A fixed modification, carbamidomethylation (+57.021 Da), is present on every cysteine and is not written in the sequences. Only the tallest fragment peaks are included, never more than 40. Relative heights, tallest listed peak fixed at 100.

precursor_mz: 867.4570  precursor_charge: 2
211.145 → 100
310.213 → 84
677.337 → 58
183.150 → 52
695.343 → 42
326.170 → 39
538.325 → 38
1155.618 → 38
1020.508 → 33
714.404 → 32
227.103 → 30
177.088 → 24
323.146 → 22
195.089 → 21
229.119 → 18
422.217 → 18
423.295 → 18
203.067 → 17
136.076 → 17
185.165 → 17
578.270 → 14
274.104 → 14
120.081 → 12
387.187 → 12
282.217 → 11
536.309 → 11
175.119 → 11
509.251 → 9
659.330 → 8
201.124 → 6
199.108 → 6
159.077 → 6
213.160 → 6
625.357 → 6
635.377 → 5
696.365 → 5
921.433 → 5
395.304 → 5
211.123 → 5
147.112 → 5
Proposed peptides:
1. GHQVSSVPEVPLVIDSA: confident
Modified residues: none; Calculated mass: 1732.8996 Da; Error: -0.1 ppm; Intensity explained: 58%; Backbone bonds with an ion: 8 of 16; Protein match: Large ribosomal subunit protein uL4 C-terminal domain-containing protein (SMACR_02606, A0A8S9A057); Position in protein: 140-156; Species: Sordaria macrospora; Measured neutral mass: 1732.899 Da; Peptide ends: one end was not made by the enzyme
Peak annotations:
* 310.213 = internal VPL
* 677.337 = b7-H2O
* 695.343 = b7
* 326.170 = internal VPE
* 538.325 = internal PLVID
* 1020.508 = b10
* 714.404 = y7
* 177.088 = y2
* 323.146 = b3
* 195.089 = b2
* 422.217 = b4
* 423.295 = internal PLVI
* 578.270 = b6-H2O
* 274.104 = y3-H2O
* 387.187 = y4-H2O
* 536.309 = internal PEVPL
* 509.251 = b5
* 159.077 = y2-H2O
* 625.357 = internal PLVIDS
* 635.377 = internal PEVPLV
* 921.433 = b9

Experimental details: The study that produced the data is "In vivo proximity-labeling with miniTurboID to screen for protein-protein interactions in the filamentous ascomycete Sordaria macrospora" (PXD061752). Sample source (organism): Sordaria macrospora. Conditions of this sample: material: mycelium, biotin affinity-enriched proteins; medium: Biomalt maize medium. Digestion enzyme: trypsin. Run on Q Exactive HF. Fragment peaks have been charge-reduced to 1+ wherever their charge could be determined.